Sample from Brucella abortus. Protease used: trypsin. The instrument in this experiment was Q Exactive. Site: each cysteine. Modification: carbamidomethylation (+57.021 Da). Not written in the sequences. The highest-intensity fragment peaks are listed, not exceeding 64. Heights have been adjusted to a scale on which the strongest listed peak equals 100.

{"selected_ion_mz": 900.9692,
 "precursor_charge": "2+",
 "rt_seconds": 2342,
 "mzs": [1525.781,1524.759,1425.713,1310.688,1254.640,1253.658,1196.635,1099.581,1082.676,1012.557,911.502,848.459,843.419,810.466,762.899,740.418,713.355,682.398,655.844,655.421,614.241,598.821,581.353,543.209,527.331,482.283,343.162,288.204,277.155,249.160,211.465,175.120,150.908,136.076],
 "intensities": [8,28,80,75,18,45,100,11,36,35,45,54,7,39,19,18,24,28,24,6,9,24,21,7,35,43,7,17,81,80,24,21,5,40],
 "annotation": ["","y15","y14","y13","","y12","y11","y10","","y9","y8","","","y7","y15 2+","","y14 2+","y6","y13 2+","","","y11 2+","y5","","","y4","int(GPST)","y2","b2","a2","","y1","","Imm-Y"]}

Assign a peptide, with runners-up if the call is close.
LYVDGGPSTTQTVGHLR 0.99

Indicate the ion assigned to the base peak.
m/z 1196.635 corresponds to y11, i.e. the last 11 residues (PSTTQTVGHLR), charge 1+.

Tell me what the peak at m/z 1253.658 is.
That peak, m/z 1253.658, is y12: the last 12 residues (GPSTTQTVGHLR), charge 1+.

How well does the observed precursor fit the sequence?
By calculation the m/z is 900.9656, which means an error of +4.0 ppm.